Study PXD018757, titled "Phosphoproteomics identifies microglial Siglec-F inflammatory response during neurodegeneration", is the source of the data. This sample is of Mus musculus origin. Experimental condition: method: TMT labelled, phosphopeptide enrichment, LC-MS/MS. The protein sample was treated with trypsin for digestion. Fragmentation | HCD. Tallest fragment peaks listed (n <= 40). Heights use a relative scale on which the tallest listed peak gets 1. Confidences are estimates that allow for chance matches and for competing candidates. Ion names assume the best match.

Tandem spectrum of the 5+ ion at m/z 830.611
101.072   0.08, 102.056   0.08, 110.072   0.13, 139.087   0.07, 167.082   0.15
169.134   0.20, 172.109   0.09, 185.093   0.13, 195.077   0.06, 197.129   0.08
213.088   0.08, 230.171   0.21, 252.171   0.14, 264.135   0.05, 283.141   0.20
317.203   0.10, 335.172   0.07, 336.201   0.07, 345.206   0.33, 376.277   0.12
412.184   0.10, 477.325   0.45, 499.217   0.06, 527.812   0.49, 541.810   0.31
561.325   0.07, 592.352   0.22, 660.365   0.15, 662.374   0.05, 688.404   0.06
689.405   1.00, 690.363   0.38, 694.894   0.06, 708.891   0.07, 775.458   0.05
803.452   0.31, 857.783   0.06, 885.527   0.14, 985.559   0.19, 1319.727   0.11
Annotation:
mz,ion
376.28,y1 +K(+229.16)
477.33,y2 +T
592.35,y3 +D
689.41,y4 +P
345.21,y4++
885.53,y6 +PV
317.20,b1 +(+229.16)-S
561.33,b3 +PF
690.36,b4 +E
803.45,b5 +I
336.20,y4-H2O++
985.56,b7-H3PO4
662.37,a4
775.46,a5
167.08,int. SP-H2O
169.13,int. VP-CO
185.09,int. SP
197.13,int. VP
213.09,int. PD
283.14,int. PGQ
412.18,int. PGQE
101.07,Q immonium
102.06,E immonium
230.17,whole tag
Possible sequences:
- (+229.16)-SPFEIIS(+79.97)PPASPPEMTGQRVPSAPGQES(+79.97)PVPDTK(+229.16)	45%
- (+229.16)-SPFEIIS(+79.97)PPAS(+79.97)PPEMTGQRVPSAPGQESPVPDTK(+229.16)	30%
- (+229.16)-SPFEIIS(+79.97)PPASPPEMTGQRVPS(+79.97)APGQESPVPDTK(+229.16)	5%
Too few site-determining ions to place the modification firmly.
From protein: Microtubule-associated protein 1A (Map1a, Q9QYR6) | Location: 1762-1795 | Protein's organism: Mus musculus | Measured neutral mass: 4148.019 Da